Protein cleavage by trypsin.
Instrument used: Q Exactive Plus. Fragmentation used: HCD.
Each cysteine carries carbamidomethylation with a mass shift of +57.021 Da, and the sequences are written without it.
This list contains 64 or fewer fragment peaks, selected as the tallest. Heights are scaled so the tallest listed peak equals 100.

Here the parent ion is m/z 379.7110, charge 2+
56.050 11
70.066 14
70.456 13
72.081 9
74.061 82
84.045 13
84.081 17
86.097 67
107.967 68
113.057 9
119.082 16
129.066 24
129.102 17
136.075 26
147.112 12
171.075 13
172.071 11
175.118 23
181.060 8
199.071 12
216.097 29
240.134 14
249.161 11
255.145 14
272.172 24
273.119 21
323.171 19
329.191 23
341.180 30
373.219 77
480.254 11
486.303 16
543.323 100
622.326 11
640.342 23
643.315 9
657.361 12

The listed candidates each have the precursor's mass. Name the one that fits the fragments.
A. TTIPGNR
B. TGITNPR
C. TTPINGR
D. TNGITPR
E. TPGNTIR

D, which is TNGITPR. Count of matched b and y ions: 3 for A, 4 for B, 3 for C, 9 for D and 3 for E.

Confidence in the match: high
Fragment ions: 175.118 -> y1+ | 272.172 -> y2+ | 373.219 -> y3+ | 486.303 -> y4+ | 543.323 -> y5+ | 657.361 -> y6+ | 329.191 -> y6++ | 216.097 -> b2+ | 273.119 -> b3+ | 255.145 -> y2-NH3+ | 640.342 -> y6-NH3+ | 199.071 -> b2-NH3+ | 74.061 -> a1+ | 172.071 -> NG internal | 70.066 -> immonium P | 86.097 -> immonium L/I